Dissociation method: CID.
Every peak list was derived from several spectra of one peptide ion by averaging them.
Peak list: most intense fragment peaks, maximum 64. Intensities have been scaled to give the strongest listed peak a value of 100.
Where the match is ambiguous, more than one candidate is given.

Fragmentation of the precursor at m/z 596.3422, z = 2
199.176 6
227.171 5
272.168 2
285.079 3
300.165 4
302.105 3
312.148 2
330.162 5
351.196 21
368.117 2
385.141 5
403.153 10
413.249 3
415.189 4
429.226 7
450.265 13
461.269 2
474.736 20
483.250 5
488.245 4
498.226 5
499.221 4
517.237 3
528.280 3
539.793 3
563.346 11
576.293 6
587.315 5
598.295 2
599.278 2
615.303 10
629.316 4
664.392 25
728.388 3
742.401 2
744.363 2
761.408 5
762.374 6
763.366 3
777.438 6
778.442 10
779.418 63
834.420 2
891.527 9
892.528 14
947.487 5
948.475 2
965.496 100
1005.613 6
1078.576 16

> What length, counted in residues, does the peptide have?
Residues: 10.

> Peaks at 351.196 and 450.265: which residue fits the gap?
Difference 99.069, in line with valine (V) (residue mass 99.068).

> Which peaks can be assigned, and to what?
351.196 y3 +FGK, 450.265 y4 +V, 563.346 y5 +L, 664.392 y6 +T, 779.418 y7 +D, 965.496 y8 +W, 483.250 y8²⁺, 1078.576 y9 +L, 539.793 y9²⁺, 227.171 b2 +LL, 413.249 b3 +W, 528.280 b4 +D, 629.316 b5 +T, 742.401 b6 +L, 761.408 y7-H2O, 947.487 y8-H2O, 948.475 y8-NH3, 474.736 y8-NH3²⁺, 199.176 a2, 272.168 int LW-CO, 300.165 int LW, 302.105 int WD, 312.148 int DTL-H2O, 330.162 int DTL, 385.141 int WDT-H2O, 403.153 int WDT, 415.189 int LWD, 429.226 int DTLV, 461.269 int TLVF

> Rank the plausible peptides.
LLWDTLVFGK
Confidence: 99%

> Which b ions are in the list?
b2, b3, b4, b5 and b6.

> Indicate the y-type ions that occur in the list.
y3, y4, y5, y6, y7, y8 and y9.

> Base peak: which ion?
It is y8 at m/z 965.496: the last 8 residues (WDTLVFGK), charge 1+.